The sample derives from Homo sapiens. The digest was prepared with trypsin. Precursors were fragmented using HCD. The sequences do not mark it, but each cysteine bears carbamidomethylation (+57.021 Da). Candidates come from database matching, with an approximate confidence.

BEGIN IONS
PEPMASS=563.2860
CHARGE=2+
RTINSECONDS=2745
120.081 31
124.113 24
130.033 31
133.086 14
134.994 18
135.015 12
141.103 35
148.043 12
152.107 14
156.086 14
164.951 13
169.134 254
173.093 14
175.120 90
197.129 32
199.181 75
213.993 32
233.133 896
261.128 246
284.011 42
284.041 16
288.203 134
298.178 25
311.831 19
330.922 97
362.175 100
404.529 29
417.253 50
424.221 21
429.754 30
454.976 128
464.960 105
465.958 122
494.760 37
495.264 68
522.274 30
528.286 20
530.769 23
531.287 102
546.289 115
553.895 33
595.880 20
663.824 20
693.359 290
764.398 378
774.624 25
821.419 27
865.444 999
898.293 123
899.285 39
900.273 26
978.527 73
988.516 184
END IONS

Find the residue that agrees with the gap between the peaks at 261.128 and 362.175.
The separation is 101.047, consistent with threonine (T) at residue mass 101.048.

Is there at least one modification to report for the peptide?
Yes, it carries oxidation on M1.

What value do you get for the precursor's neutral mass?
It comes to 1124.557 Da, via (m/z − 1.00728) × 2.

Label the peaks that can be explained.
175.120  y1
288.203  y2
546.289  y4
693.359  y5
764.398  y6
865.444  y7
978.527  y8
261.128  b2
362.175  b3
424.221  y7-H2O^2+
197.129  b2-CH4SO
298.178  b3-CH4SO
233.133  a2
531.287  parent-CH4SO^2+
173.093  TA internal
120.081  imm(F)

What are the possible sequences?
M(ox)ITAFEELR
Est. probability: 0.99